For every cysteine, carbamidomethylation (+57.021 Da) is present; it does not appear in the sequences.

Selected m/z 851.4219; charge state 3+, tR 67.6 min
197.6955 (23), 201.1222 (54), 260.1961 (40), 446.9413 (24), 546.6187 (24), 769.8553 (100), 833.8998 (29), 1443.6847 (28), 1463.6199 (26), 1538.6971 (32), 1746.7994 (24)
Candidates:
1. SLTADLTLAGAPCNSYGKDLEDLK (tentative)
Peak annotations:
  201.1222 b2
  260.1961 y2
  769.8553 y13^2+
  833.8998 y15^2+
  1538.6971 y13

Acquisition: The specimen is from Aspergillus brasiliensis CBS 101740. The peptides result from digestion with trypsin. Measurements were performed with Q Exactive HF as the instrument.